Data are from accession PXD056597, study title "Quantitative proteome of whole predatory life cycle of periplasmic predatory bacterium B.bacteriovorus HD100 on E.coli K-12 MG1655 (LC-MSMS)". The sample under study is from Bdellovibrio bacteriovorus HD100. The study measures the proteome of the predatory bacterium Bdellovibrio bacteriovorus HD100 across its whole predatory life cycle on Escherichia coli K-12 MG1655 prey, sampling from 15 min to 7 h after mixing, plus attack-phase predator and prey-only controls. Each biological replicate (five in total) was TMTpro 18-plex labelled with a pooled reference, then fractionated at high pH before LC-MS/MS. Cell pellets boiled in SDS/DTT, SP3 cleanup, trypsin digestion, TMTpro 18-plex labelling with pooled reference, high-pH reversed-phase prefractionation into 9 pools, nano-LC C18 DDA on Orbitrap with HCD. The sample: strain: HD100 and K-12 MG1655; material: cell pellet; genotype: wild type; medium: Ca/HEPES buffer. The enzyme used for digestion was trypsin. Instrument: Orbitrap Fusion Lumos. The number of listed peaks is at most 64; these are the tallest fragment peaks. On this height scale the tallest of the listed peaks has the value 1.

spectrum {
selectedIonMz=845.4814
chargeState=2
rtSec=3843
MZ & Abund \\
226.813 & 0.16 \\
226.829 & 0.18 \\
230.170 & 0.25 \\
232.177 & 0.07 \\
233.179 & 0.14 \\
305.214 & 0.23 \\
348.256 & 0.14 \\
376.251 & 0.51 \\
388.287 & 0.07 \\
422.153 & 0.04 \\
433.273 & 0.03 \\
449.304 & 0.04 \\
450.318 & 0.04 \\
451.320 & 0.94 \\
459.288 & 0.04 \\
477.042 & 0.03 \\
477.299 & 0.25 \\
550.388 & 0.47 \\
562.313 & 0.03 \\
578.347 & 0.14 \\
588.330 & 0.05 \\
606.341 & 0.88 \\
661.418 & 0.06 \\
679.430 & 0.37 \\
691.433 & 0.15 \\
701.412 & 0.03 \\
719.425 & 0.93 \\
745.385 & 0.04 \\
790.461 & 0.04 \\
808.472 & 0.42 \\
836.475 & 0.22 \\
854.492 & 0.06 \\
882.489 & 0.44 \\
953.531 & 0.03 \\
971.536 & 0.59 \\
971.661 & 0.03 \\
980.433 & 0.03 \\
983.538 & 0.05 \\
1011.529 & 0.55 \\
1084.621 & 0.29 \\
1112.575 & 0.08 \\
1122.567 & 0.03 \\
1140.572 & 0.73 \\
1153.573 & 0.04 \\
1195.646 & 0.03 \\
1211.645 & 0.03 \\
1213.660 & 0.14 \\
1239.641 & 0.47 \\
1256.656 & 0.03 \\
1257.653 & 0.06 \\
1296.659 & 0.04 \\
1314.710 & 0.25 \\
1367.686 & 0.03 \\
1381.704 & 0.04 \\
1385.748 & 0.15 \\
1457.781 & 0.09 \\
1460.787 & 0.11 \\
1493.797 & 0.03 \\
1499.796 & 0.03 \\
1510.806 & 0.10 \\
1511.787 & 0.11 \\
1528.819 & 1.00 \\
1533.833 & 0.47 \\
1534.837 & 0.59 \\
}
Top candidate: (tmtpro)-ATEIYEEVK(tmtpro)
Est. probability: 0.99
Intensity explained: 71%
Bonds covered: 8 of 8
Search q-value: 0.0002
Species: Bdellovibrio bacteriovorus
Measured neutral mass: 1688.948 Da
Order taken from the database: none
Explained peaks:
cleaved tag: 305.214
a1: 348.256
b1: 376.251
int(YEE): 422.153
a2: 449.304
y1: 451.320
b2-H2O: 459.288
b2: 477.299
y2: 550.388
a3: 578.347
b3-H2O: 588.330
b3: 606.341
y3-H2O: 661.418
y3: 679.430
a4: 691.433
b4-H2O: 701.412
b4: 719.425
y4-H2O: 790.461
y4: 808.472
parent-H2O^2+: 836.475
a5: 854.492
b5: 882.489
y5-H2O: 953.531
y5: 971.536
a6: 983.538
b6: 1011.529
y6: 1084.621
a7: 1112.575
b7-H2O: 1122.567
b7: 1140.572
y7-H2O: 1195.646
a8: 1211.645
y7: 1213.660
b8: 1239.641
y8: 1314.710